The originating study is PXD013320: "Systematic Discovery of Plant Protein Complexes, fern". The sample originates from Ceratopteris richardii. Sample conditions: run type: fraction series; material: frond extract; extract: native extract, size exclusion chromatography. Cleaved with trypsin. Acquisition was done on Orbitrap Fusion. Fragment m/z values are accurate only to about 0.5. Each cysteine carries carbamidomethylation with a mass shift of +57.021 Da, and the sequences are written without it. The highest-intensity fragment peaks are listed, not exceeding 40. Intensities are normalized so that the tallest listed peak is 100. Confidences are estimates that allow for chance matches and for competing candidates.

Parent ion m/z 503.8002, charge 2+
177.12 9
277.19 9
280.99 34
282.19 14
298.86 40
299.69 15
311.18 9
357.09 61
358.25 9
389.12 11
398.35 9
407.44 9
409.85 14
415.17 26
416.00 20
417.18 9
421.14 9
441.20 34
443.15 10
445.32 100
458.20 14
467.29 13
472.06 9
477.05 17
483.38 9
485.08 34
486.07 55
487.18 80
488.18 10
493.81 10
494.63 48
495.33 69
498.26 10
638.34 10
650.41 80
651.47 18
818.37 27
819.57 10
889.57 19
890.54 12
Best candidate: VPATAPLPAAV (highly likely)
Theoretical neutral mass: 1005.5859 Da
Matched intensity: 29%
Source protein: AAA+ ATPase domain-containing protein (KP509_22G054100, A0A8T2S842)
Location: 687-697
Organism: Ceratopteris richardii
Measured neutral mass: 1005.586 Da
Annotation: b_7+ at 650.41, y_4+ at 357.09, precursor-H2O++ at 494.63, b_9+ at 818.37, b_10+ at 889.57, b_7+ iso1 at 651.47, b_10+ iso1 at 890.54, y_7+ at 638.34, b_9+ iso1 at 819.57, y_4+ iso1 at 358.25